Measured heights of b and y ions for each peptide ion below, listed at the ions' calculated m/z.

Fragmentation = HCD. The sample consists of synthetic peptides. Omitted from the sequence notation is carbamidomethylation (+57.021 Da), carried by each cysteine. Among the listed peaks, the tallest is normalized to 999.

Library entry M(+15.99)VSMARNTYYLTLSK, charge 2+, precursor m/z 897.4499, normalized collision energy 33
	1560.755 = 70 <b13>
	1233.539 = 302 <b10>
	1070.476 = 534 <b9>
	907.412 = 93 <b8>
	724.339 = 93 <b12(2+)>
	673.815 = 70 <b11(2+)>
	617.273 = 209 <b10(2+)>
	561.361 = 70 <y5>
	535.742 = 186 <b9(2+)>
	454.210 = 232 <b8(2+)>
	448.277 = 465 <y4>
	347.229 = 418 <y3>
	334.143 = 70 <b3>
	247.111 = 116 <b2>
	234.145 = 999 <y2>
	147.113 = 325 <y1>

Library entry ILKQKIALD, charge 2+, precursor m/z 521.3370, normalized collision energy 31
	928.583 = 270 <y8>
	815.499 = 999 <y7>
	795.545 = 539 <b7>
	724.508 = 120 <b6>
	687.404 = 350 <y6>
	611.424 = 220 <b5>
	559.345 = 190 <y5>
	464.795 = 569 <y8(2+)>
	454.818 = 200 <b8(2+)>
	408.253 = 869 <y7(2+)>
	398.276 = 220 <b7(2+)>
	247.129 = 340 <y2>
	227.175 = 400 <b2>
	134.045 = 270 <y1>

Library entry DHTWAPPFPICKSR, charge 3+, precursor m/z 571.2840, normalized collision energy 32
	1172.625 = 20 <y10>
	1101.587 = 50 <y9>
	1004.535 = 140 <y8>
	952.431 = 60 <b8>
	907.482 = 100 <y7>
	760.413 = 999 <y6>
	730.379 = 30 <y12(2+)>
	708.310 = 140 <b6>
	679.856 = 20 <y11(2+)>
	663.361 = 170 <y5>
	611.257 = 749 <b5>
	586.816 = 50 <y10(2+)>
	551.297 = 629 <y9(2+)>
	550.277 = 310 <y4>
	540.220 = 50 <b4>
	502.771 = 80 <y8(2+)>
	454.245 = 20 <y7(2+)>
	403.185 = 60 <b7(2+)>
	390.246 = 40 <y3>
	380.710 = 480 <y6(2+)>
	354.659 = 250 <b6(2+)>
	354.141 = 90 <b3>
	306.132 = 10 <b5(2+)>
	275.642 = 20 <y4(2+)>
	262.151 = 20 <y2>
	253.093 = 280 <b2>
	175.119 = 130 <y1>

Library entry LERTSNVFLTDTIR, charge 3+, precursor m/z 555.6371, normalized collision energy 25
	1060.579 = 40 <b9>
	947.495 = 370 <b8>
	865.478 = 280 <y7>
	800.426 = 599 <b7>
	776.410 = 20 <y13(2+)>
	718.409 = 699 <y6>
	701.358 = 290 <b6>
	605.325 = 999 <y5>
	587.315 = 50 <b5>
	581.317 = 60 <b10(2+)>
	530.793 = 70 <b9(2+)>
	504.278 = 230 <y4>
	474.251 = 120 <b8(2+)>
	433.243 = 50 <y7(2+)>
	400.717 = 180 <b7(2+)>
	389.251 = 100 <y3>
	359.708 = 90 <y6(2+)>
	351.182 = 40 <b6(2+)>
	303.166 = 40 <y5(2+)>
	175.119 = 40 <y1>

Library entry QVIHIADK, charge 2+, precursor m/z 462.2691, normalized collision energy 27
	795.472 = 110 <y7>
	777.425 = 100 <b7>
	696.404 = 999 <y6>
	662.398 = 30 <b6>
	591.361 = 40 <b5>
	583.320 = 719 <y5>
	478.277 = 70 <b4>
	446.261 = 639 <y4>
	398.240 = 70 <y7(2+)>
	389.216 = 30 <b7(2+)>
	348.706 = 290 <y6(2+)>
	341.218 = 60 <b3>
	333.177 = 579 <y3>
	292.164 = 460 <y5(2+)>
	262.140 = 400 <y2>
	228.134 = 370 <b2>
	147.113 = 559 <y1>

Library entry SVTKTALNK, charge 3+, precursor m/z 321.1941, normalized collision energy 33
	674.420 = 70 <y6>
	546.325 = 779 <y5>
	445.277 = 310 <y4>
	388.237 = 50 <y7(2+)>
	374.240 = 430 <y3>
	261.156 = 999 <y2>
	187.108 = 300 <b2>
	147.113 = 619 <y1>

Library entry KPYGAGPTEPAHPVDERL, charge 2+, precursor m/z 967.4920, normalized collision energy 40
	1545.766 = 20 <y15>
	1488.744 = 10 <y14>
	1417.707 = 60 <y13>
	1360.686 = 60 <y12>
	1263.633 = 30 <y11>
	1206.590 = 30 <b12>
	1162.585 = 50 <y10>
	1069.531 = 30 <b11>
	1033.542 = 509 <y9>
	936.490 = 40 <y8>
	903.444 = 30 <y17(2+)>
	901.441 = 50 <b9>
	865.453 = 120 <y7>
	772.399 = 20 <b8>
	728.394 = 569 <y6>
	709.357 = 30 <y13(2+)>
	680.846 = 20 <y12(2+)>
	671.351 = 10 <b7>
	631.341 = 30 <y5>
	574.298 = 80 <b6>
	532.273 = 80 <y4>
	517.277 = 130 <b5>
	446.240 = 40 <b4>
	417.246 = 999 <y3>
	389.218 = 60 <b3>
	288.203 = 220 <y2>
	226.155 = 190 <b2>

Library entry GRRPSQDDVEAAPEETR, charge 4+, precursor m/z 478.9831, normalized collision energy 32
	773.379 = 30 <y7>
	702.342 = 30 <y6>
	641.810 = 190 <b12(2+)>
	631.305 = 679 <y5>
	606.292 = 619 <b11(2+)>
	570.773 = 999 <b10(2+)>
	534.252 = 240 <y4>
	506.252 = 190 <b9(2+)>
	456.718 = 579 <b8(2+)>
	405.209 = 130 <y3>
	399.204 = 150 <b7(2+)>
	387.193 = 10 <y7(2+)>
	370.231 = 10 <b3>
	351.674 = 20 <y6(2+)>
	316.156 = 539 <y5(2+)>
	276.167 = 140 <y2>
	175.119 = 50 <y1>

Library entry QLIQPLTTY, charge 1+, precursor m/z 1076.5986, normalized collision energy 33
	895.525 = 10 <b8>
	794.477 = 20 <b7>
	722.372 = 50 <y6>
	693.429 = 30 <b6>
	594.313 = 769 <y5>
	580.345 = 40 <b5>
	497.261 = 40 <y4>
	483.293 = 180 <b4>
	384.177 = 210 <y3>
	355.234 = 749 <b3>
	283.129 = 140 <y2>
	242.150 = 999 <b2>
	182.081 = 60 <y1>

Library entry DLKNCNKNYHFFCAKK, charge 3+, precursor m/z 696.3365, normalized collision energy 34
	1214.578 = 170 <y9>
	1100.535 = 110 <y8>
	937.471 = 350 <y7>
	929.946 = 100 <y14(2+)>
	871.382 = 100 <b13(2+)>
	865.898 = 460 <y13(2+)>
	808.877 = 200 <y12(2+)>
	800.412 = 579 <y6>
	791.367 = 150 <b12(2+)>
	728.861 = 100 <y11(2+)>
	717.833 = 130 <b11(2+)>
	653.344 = 470 <y5>
	644.299 = 160 <b10(2+)>
	631.287 = 150 <b5>
	506.276 = 280 <y4>
	471.256 = 90 <b4>
	469.239 = 170 <y7(2+)>
	346.245 = 190 <y3>
	275.208 = 300 <y2>
	229.118 = 150 <b2>
	147.113 = 999 <y1>

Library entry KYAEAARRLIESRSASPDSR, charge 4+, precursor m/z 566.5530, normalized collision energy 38
	790.421 = 10 <b7>
	719.332 = 40 <y7>
	712.370 = 130 <y19(3+)>
	697.031 = 20 <b19(3+)>
	668.020 = 460 <b18(3+)>
	659.341 = 30 <y12(2+)>
	658.016 = 120 <y18(3+)>
	651.370 = 40 <b11(2+)>
	634.336 = 10 <y17(3+)>
	602.799 = 20 <y11(2+)>
	597.327 = 20 <b16(3+)>
	591.322 = 30 <y16(3+)>
	563.282 = 10 <b5>
	561.263 = 30 <y5>
	546.257 = 10 <y10(2+)>
	515.627 = 20 <b13(3+)>
	491.930 = 10 <y13(3+)>
	481.736 = 140 <y9(2+)>
	474.231 = 40 <y4>
	473.764 = 20 <b8(2+)>
	377.178 = 10 <y3>
	292.166 = 10 <b2>
	262.151 = 999 <y2>
	237.619 = 20 <y4(2+)>
	175.119 = 180 <y1>

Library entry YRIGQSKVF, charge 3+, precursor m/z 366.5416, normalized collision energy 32
	833.463 = 61 <b7>
	705.368 = 108 <b6>
	618.336 = 138 <b5>
	490.277 = 338 <b4>
	480.282 = 138 <y4>
	467.777 = 31 <y8(2+)>
	466.769 = 77 <b8(2+)>
	433.256 = 108 <b3>
	393.250 = 77 <y3>
	320.172 = 999 <b2>
	265.155 = 138 <y2>
	166.086 = 569 <y1>
	160.589 = 15 <b2(2+)>